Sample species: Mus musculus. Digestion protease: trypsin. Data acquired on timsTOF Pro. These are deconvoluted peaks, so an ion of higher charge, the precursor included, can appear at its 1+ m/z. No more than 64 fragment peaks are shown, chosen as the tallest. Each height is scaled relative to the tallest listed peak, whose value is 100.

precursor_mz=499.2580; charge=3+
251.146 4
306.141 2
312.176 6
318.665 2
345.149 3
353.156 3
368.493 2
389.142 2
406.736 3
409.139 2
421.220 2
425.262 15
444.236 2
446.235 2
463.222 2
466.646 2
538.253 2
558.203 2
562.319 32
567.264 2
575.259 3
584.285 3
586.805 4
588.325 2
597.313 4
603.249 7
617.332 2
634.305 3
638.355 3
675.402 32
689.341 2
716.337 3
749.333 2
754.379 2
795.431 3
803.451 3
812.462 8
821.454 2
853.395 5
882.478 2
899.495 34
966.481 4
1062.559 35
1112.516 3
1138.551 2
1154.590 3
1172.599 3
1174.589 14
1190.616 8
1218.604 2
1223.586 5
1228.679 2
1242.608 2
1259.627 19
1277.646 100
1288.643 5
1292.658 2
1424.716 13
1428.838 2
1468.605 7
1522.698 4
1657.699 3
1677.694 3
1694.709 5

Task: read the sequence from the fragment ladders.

The precursor at m/z 499.2580 with charge 3+ has a neutral mass of 1494.752 Da.

y ladder from the C-terminus, baseline water + proton = 19.018:
y2 312.176: +293.158 = a gap that could be H + R
y3 425.262: +113.086 = L/I
y4 562.319: +137.057 = H
y5 675.402: +113.083 = L/I
y6 812.462: +137.060 = H
y7 899.495: +87.033 = S
y8 1062.559: +163.064 = Y
y9 1190.616: +128.057 = Q
y10 1277.646: +87.030 = S
y11 1424.716: +147.070 = F
From the last y ion to the whole peptide (MH+): 71.04 = A

The steps fix AFSQYSHLHL[293.158 Da], where a mass stands for residues that they leave open. L is written for L/I.

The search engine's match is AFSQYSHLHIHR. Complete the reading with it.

The gap of 293.158 is HR, calculated 293.160.
The whole peptide comes to 1494.748 Da, against 1494.752 measured.

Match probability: 99%
Peak identities: 312.176 y2, 425.262 y3, 562.319 y4, 675.402 y5, 812.462 y6, 406.736 y6++, 899.495 y7, 1062.559 y8, 1190.616 y9, 1277.646 y10, 1424.716 y11, 306.141 b3, 795.431 y6-NH3, 882.478 y7-NH3, 1172.599 y9-H2O, 586.805 y9-H2O++, 1259.627 y10-H2O, 584.285 b10-NH3++